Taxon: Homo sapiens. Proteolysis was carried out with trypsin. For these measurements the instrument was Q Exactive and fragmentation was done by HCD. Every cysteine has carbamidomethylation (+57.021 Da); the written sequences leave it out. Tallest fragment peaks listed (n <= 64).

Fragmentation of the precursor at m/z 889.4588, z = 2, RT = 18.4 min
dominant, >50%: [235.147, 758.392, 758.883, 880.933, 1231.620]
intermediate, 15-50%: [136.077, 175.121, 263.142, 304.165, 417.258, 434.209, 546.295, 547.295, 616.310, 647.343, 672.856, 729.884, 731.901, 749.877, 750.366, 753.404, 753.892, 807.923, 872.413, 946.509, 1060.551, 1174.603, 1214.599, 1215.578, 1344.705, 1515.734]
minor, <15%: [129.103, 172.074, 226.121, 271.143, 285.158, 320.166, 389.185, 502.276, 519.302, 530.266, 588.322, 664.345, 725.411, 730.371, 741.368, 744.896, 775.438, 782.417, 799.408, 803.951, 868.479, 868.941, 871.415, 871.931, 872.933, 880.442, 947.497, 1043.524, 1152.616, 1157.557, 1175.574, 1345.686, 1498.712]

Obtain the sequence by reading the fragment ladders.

Precursor m/z 889.4588, charge 2+, neutral mass 1776.903 Da.

The y ladder begins at 19.018 (water plus a proton) and is read from the C-terminus:
y1 175.121: +156.103 = R
y2 304.165: +129.044 = E
y4 546.295: +242.130 = a gap that could be E + L/I, or K + N
y5 647.343: +101.048 = T
y6 775.438: +128.095 = K
y8 946.509: +171.071 = a gap that could be G + N
y9 1060.551: +114.042 = N
y10 1174.603: +114.052 = N
y11 1231.620: +57.017 = G
y12 1344.705: +113.085 = L/I
From the last y ion up to MH+: 433.21 = a gap (residues unknown)

Reading the b ions from the N-terminus, with a proton (1.007) as the start:
b2 263.142: +262.135 = a gap that could be V + Y
b3 320.166: +57.024 = G
b4 434.209: +114.043 = N
b5 547.295: +113.086 = L/I

Putting the steps together: <262.135>GNLGNN<171.071>KT<242.130>ER. This is not a full sequence. Mass does not tell L from I, so L stands for either.

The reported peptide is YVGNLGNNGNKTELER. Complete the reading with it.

262.135 = YV (calculated 262.132)
171.071 = GN (calculated 171.064)
242.130 = EL (calculated 242.127)
The whole peptide comes to 1776.875 Da, against 1776.903 measured.

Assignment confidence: firm, 99%
What each peak is:
ion	m/z
y(1)	175.12
y(2)	304.17
y(4)	546.30
y(5)	647.34
y(6)	775.44
y(8)	946.51
y(9)	1060.55
y(10)	1174.60
y(11)	1231.62
y(11)^2+	616.31
y(12)	1344.71
y(12)^2+	672.86
y(13)^2+	729.88
y(14)^2+	758.39
y(15)^2+	807.92
b(2)	263.14
b(3)	320.17
b(4)	434.21
b(5)	547.30
y(9)-NH3	1043.52
y(10)-NH3	1157.56
y(12)-NH3^2+	664.35
y(14)-NH3^2+	749.88
y(15)-NH3^2+	799.41
b(5)-NH3	530.27
b(9)-H2O	871.42
b(12)-H2O	1214.60
b(12)-NH3	1215.58
a(2)	235.15
a(5)	519.30
precursor-H2O^2+	880.44
int. GN	172.07
int. VGN	271.14
int. GNL	285.16
Imm-Y	136.08